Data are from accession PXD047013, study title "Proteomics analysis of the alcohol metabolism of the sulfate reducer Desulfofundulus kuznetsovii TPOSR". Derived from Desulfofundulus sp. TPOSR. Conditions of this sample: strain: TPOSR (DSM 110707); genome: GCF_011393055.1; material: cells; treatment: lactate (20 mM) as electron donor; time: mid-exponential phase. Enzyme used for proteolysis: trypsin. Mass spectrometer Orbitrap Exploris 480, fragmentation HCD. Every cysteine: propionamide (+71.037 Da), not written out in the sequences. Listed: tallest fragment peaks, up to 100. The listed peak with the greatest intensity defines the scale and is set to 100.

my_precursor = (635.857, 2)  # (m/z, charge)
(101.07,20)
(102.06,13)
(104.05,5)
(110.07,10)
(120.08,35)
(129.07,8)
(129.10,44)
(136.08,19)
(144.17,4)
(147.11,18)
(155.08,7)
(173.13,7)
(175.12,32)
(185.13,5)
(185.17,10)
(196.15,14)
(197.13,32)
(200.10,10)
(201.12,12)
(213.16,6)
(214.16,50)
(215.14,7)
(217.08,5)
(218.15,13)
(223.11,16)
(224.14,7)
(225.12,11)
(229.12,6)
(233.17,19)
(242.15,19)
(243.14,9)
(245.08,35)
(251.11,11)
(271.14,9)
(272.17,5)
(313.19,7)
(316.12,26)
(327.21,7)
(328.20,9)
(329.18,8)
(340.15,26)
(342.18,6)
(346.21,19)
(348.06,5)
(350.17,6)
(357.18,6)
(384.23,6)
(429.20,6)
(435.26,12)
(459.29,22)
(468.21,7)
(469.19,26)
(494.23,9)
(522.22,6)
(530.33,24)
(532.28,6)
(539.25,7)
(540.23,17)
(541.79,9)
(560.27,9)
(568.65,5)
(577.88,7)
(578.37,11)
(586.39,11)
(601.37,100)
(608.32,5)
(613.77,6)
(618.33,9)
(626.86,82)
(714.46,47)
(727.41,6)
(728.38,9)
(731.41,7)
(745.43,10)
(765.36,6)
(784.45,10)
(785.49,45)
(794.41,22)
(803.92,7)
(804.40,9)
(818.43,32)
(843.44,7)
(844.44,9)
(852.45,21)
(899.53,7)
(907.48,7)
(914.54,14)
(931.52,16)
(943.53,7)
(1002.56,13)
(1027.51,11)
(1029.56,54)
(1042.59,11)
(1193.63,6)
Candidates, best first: {"QLDEAIAALQAK": "99%"}
Molecular formula: C55H95N15O19
Monoisotopic mass: 1269.6929 Da
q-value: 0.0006
Protein match: ACT domain-containing protein (GFC01_01510, A0A6N7INR4)
Location: 119-130
Neutral mass: 1269.699 Da
Marked peaks: 101.07 a1, 102.06 imm. E, 129.10 y1-18, 147.11 y1, 185.13 int. AI, 200.10 int. QA, 201.12 y2-17, 214.16 a2, 217.08 int. DE-28, 218.15 y2, 224.14 b2-18, 225.12 b2-17, 229.12 int. LD, 242.15 b2, 245.08 int. DE, 313.19 int. ALQ, 316.12 int. DEA, 327.21 int. AIAA, 328.20 y3-18, 329.18 a3, 340.15 b3-17, 346.21 y3, 357.18 b3, 384.23 int. AALQ, 429.20 int. LDEA, 459.29 y4, 468.21 b4-18, 469.19 b4-17, 530.33 y5, 539.25 b5-18, 540.23 b5-17, 601.37 y6, 626.86 parent-18^2, 714.46 y7, 785.49 y8, 794.41 b8-18, 907.48 b9-18, 914.54 y9, 1029.56 y10